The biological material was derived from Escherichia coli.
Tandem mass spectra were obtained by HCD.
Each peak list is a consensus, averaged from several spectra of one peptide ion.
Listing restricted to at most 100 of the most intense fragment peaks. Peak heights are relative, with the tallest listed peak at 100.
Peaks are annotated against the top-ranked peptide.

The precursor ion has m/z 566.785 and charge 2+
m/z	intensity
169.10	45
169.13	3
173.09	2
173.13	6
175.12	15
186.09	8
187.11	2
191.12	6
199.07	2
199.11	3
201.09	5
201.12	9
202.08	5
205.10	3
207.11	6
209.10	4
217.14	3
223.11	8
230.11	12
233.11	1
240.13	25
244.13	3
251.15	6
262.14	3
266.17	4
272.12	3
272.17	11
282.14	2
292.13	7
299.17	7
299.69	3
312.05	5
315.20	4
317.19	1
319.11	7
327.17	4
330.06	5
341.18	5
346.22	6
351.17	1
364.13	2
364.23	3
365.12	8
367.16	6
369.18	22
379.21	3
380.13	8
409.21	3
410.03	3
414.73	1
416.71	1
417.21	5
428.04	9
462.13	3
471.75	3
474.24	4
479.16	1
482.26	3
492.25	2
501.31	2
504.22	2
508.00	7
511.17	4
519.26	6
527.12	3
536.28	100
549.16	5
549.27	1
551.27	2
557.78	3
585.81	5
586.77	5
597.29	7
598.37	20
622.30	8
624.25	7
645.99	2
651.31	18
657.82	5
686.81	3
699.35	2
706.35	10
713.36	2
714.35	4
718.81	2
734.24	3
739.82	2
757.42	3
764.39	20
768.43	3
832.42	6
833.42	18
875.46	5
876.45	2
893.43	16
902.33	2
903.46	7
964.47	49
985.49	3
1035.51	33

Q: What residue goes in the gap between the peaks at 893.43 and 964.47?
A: With a residue mass of 71.04, alanine (A) matches the gap of 71.04.

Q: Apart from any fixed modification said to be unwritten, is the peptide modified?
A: None to report.

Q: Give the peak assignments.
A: {"169.10": "b2", "173.09": "internal AE-CO", "175.12": "y1", "199.11": "internal PT", "201.09": "internal AE", "240.13": "b3", "272.12": "internal AAE", "341.18": "a4", "351.17": "b4-H2O", "369.18": "b4", "482.26": "b5", "519.26": "y4-NH3", "536.28": "y4", "557.78": "precursor-H2O^2", "597.29": "b6", "651.31": "y5", "764.39": "y6", "893.43": "y7", "964.47": "y8", "1035.51": "y9"}

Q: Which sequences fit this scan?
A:
- PAAEIDPTYR | very strong, 99%

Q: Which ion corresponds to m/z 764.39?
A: m/z 764.39: y6, the last 6 residues (IDPTYR), charge 1+.